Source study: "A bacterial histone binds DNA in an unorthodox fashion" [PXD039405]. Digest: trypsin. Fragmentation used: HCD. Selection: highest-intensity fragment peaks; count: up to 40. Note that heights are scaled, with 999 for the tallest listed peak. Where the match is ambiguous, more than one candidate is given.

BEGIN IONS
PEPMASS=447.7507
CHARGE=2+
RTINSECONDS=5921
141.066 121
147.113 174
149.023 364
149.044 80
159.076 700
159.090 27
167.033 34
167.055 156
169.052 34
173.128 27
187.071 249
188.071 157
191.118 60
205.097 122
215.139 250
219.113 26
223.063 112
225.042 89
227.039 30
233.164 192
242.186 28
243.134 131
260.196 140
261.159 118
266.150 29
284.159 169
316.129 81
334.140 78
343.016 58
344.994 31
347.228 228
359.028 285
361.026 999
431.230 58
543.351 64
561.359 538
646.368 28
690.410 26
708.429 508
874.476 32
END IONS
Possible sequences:
  DAFLTSLK	0.99
Modifications: none
Molecular formula: C41H67N9O13
Theoretical neutral mass: 893.4858 Da
Bond coverage: 5 of 7
Order not shown by the fragments: D1-A2, L4-T5
Ions assigned:
m/z 147.113: y1
m/z 159.076: a2
m/z 187.071: b2
m/z 191.118: internal-AF-CO
m/z 215.139: internal-LT
m/z 219.113: internal-AF
m/z 233.164: internal-FL-CO
m/z 242.186: y2-H2O
m/z 260.196: y2
m/z 261.159: internal-FL
m/z 316.129: b3-H2O
m/z 334.140: b3
m/z 347.228: y3
m/z 543.351: y5-H2O
m/z 561.359: y5
m/z 708.429: y6